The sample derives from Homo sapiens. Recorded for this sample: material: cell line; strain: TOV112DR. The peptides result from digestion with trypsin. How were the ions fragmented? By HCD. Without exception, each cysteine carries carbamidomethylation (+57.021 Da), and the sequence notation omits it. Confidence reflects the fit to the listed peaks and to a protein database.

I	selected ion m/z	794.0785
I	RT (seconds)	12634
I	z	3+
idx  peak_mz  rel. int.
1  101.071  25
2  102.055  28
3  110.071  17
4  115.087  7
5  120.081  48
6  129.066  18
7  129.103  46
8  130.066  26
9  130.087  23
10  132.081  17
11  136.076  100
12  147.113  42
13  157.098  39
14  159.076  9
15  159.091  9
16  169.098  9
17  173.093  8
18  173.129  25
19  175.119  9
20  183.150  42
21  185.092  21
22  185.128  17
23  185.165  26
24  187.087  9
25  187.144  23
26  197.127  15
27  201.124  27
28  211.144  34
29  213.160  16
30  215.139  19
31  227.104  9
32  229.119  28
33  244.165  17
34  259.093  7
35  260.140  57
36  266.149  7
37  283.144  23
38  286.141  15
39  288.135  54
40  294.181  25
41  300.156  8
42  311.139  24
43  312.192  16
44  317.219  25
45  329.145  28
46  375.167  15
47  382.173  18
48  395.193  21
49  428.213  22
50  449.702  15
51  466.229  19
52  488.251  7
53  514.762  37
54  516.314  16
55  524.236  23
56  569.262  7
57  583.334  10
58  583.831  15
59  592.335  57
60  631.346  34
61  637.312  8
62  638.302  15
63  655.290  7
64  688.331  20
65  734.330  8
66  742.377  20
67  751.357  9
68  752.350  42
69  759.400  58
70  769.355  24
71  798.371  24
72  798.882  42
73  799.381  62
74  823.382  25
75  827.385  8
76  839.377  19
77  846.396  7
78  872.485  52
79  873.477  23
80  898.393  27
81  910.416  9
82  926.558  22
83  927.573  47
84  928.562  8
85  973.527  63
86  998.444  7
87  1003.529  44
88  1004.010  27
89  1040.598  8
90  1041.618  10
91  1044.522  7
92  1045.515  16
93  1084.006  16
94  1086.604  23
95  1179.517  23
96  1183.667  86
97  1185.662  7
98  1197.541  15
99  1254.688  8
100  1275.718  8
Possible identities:
1. TWSPPAEELDAPLTLQDAQGLK (firm)
Mods: none
Precursor error: +7.5 ppm
Organism: Homo sapiens
Neutral mass: 2379.214 Da
Order taken from the database: T1-W2, A6-E7, L9-D10, A18-Q19, G20-L21
Annotated peaks:
mz,ion
1183.667,y(11)
973.527,y(9)
759.400,y(7)
592.335,y(11)++
260.140,a(2)
288.135,b(2)
872.485,y(8)
129.103,y(1)-H2O
1003.529,y(19)++
147.113,y(1)
631.346,y(6)
102.055,immonium E
898.393,b(8)
101.071,immonium Q
317.219,y(3)
294.181,int PLT-H2O
769.355,b(7)
524.236,int PPAEE
130.087,y(1)-NH3
1086.604,y(10)
1179.517,b(11)-H2O
428.213,int LQDA
395.193,int PPAE
742.377,y(7)-NH3
516.314,y(5)
312.192,int PLT
1197.541,b(11)
375.167,b(3)
583.831,y(11)-NH3++
583.334,y(11)-H2O++
159.091,immonium W
300.156,int LDA
1254.688,y(12)
655.290,int PAEELD
266.149,int PPA
569.262,b(5)